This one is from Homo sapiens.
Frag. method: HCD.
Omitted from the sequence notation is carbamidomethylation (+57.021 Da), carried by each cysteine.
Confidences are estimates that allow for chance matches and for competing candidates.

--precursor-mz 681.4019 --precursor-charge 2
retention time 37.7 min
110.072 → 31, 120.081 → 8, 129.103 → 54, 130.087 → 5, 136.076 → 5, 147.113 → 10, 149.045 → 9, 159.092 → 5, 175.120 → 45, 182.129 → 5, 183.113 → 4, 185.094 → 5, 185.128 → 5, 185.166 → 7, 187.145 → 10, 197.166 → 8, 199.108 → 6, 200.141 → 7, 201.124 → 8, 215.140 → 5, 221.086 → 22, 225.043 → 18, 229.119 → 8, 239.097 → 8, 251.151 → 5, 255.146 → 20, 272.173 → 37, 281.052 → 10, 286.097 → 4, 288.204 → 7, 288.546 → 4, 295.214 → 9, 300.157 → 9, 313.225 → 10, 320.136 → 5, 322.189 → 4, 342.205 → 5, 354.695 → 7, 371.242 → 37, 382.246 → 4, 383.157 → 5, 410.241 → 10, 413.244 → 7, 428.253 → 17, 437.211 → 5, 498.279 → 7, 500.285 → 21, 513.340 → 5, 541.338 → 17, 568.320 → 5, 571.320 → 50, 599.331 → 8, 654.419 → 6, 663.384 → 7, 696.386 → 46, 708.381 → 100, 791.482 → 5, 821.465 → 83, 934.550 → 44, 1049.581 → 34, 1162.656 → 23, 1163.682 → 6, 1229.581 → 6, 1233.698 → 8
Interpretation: KALDILHAEVPR 99%
Precursor error: +4.8 ppm
Share of listed intensity explained: 69%
Bonds covered: 11 of 11
Measured neutral mass: 1360.789 Da
Fragment ions:
110.072  imm. H
175.120  y_1
182.129  b_2-H2O
183.113  b_2-NH3
185.128  AL internal
200.141  b_2
201.124  LD-CO internal
229.119  LD internal
251.151  LH internal
255.146  y_2-NH3
272.173  y_2
295.214  b_3-H2O
300.157  ALD internal
313.225  b_3
322.189  LHA internal
342.205  LDI internal
354.695  y_6++
371.242  y_3
410.241  b_4-H2O
413.244  ALDI internal
428.253  b_4
500.285  y_4
513.340  a_5
541.338  b_5
571.320  y_5
654.419  b_6
708.381  y_6
791.482  b_7
821.465  y_7
934.550  y_8
1049.581  y_9
1162.656  y_10
1233.698  y_11